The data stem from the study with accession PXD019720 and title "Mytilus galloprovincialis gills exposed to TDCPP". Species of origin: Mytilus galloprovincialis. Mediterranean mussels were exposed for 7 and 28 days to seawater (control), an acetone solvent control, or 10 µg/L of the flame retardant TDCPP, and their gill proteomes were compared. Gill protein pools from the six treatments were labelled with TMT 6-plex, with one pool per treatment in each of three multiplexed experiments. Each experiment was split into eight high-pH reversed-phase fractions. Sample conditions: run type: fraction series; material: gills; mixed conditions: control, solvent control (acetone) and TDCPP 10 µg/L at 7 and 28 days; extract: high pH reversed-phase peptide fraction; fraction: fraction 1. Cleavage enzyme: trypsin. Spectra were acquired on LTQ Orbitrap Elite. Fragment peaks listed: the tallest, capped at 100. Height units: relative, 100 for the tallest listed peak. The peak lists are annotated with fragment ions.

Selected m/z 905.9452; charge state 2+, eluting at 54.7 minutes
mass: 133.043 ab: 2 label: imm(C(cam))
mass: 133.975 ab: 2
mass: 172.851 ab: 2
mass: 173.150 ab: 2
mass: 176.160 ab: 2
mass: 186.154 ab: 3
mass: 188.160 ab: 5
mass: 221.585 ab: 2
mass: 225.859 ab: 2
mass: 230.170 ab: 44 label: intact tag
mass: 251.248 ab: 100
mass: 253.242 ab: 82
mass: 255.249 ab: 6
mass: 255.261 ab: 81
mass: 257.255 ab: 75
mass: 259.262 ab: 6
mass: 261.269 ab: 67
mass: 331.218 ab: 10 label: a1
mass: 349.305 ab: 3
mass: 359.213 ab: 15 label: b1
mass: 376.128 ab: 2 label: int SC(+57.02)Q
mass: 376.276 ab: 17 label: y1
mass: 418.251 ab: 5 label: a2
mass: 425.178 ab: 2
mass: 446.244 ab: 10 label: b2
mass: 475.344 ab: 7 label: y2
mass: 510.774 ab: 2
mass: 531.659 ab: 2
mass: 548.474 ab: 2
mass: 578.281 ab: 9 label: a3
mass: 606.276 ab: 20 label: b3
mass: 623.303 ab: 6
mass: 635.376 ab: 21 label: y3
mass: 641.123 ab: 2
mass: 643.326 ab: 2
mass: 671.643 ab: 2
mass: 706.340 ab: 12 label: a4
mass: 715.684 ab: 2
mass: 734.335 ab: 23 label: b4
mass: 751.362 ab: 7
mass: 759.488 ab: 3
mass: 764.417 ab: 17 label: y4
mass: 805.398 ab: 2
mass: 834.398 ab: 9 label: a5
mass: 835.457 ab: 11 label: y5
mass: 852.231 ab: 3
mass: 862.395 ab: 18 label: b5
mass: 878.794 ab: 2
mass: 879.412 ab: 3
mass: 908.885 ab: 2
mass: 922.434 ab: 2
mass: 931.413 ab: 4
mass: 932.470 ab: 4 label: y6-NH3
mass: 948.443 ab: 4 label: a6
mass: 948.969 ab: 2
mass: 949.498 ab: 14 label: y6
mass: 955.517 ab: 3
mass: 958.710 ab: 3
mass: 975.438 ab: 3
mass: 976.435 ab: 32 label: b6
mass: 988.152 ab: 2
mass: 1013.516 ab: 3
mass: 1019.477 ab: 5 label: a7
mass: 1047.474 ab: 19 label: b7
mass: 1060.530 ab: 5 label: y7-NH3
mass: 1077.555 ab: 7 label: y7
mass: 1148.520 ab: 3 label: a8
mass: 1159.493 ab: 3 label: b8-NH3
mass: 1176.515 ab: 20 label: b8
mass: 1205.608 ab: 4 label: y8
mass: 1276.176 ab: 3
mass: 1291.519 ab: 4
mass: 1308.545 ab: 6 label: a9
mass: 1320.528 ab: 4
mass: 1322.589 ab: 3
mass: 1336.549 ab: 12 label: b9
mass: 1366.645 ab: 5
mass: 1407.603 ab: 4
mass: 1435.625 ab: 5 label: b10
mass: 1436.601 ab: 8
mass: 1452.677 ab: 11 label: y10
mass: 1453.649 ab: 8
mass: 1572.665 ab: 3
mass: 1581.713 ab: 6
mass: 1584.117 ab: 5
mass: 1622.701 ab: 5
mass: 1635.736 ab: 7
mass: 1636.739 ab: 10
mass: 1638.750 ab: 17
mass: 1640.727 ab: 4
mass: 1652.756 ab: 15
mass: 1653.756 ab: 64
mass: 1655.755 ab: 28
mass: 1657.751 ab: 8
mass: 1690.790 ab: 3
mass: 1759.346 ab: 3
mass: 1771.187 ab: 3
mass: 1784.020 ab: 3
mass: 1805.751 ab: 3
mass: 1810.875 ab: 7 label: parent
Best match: (+229.16)-ESC(+57.02)QQNAEC(+57.02)VK(+229.16) (0.99)
Precursor mass error: +0.2 ppm | Backbone bonds with an ion: 10 of 10 | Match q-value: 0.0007 | Organism: Mytilus galloprovincialis | Measured neutral mass: 1809.876 Da | Stretches of unproven order: none